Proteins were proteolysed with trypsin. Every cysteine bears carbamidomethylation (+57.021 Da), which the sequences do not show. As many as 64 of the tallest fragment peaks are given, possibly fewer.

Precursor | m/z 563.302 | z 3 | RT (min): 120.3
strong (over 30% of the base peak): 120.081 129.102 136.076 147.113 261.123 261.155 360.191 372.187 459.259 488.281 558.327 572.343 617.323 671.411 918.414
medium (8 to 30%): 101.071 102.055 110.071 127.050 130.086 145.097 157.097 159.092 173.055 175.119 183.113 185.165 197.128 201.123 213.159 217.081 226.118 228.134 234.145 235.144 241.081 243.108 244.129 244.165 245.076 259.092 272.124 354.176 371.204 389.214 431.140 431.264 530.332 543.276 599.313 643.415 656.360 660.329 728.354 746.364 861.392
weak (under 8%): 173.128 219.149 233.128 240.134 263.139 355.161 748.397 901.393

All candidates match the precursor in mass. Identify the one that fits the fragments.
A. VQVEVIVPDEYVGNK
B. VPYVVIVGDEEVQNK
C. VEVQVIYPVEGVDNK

Candidate B, VPYVVIVGDEEVQNK. Matching b and y ions: 3 for A, 13 for B and 2 for C.

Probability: 0.99
What each peak is: 459.259 [b4]; 558.327 [b5]; 360.191 [b3]; 671.411 [b6]; 136.076 [imm. Y]; 129.102 [y1-18]; 918.414 [y8]; 572.343 [int PYVVI]; 261.155 [y2]; 488.281 [y4]; 617.323 [y5]; 372.187 [y3-17]; 147.113 [y1]; 261.123 [int PY]; 431.264 [a4]; 389.214 [y3]; 371.204 [y3-18]; 102.055 [imm. E]; 746.364 [y6]; 530.332 [a5]; 173.055 [int GD]; 235.144 [int YV-28]; 643.415 [a6]; 130.086 [y1-17]; 228.134 [int VQ]; 861.392 [y7]; 197.128 [b2]; 244.129 [y2-17]; 245.076 [int DE]; 185.165 [int VI-28]; 101.071 [imm. Q]; 259.092 [int EE]; 243.108 [int QN]; 217.081 [int DE-28]; 431.140 [int GDEE]; 599.313 [y5-18]; 272.124 [int VGD]; 728.354 [y6-18]; 213.159 [int VI]; 241.081 [int EE-18]; 157.097 [int VG]; 233.128 [int PY-28]; 263.139 [int YV]; 901.393 [y8-17]